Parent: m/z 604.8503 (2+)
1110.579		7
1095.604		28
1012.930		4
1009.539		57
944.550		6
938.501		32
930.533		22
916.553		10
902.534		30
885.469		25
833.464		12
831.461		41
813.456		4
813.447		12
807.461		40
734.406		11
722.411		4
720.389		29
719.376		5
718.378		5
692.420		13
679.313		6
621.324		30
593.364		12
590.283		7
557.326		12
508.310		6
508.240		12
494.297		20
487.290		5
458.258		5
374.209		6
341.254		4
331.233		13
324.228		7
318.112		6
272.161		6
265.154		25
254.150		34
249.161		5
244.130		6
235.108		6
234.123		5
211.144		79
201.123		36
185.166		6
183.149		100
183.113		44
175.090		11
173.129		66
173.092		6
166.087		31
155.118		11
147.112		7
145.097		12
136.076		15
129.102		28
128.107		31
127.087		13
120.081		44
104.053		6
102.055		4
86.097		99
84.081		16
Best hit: LPIYTDKIVF
Posterior probability: 99%
Also possible: -
Modified residues: none; Chemical formula: C60H93N11O15; Calculated mass: 1207.6853 Da; Mass error: +0.6 ppm; Intensity explained: 46%; Bond coverage: 7 of 9; Precursor neutral mass: 1207.686 Da; Termini: one end was not made by the enzyme; Order not fixed by the main ion series: T5-K7
Peak labels:
- y1, 166.087
- y2, 265.154
- y6, 722.411
- y7, 885.469
- y9, 1095.604
- b2, 211.144
- b3, 324.228
- b4, 487.290
- b7, 831.461
- b8, 944.550
- b7-H2O, 813.447
- a2, 183.149
- a8, 916.553
- int. DK, 244.130
- int. KIV, 341.254
- int. PIY, 374.209
- int. TDKI, 458.258
- int. YTDK, 508.240
- int. PIYTD, 590.283
- int. PIYTDK, 718.378
- K-NH3 immonium, 84.081
- L/I immonium, 86.097
- F immonium, 120.081
- Y immonium, 136.076

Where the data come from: Species sampled: Nematostella vectensis. The proteins underwent trypsin digestion. MS/MS acquired on Q Exactive. Where isotope peaks gave a fragment's charge, it was converted to its singly charged m/z.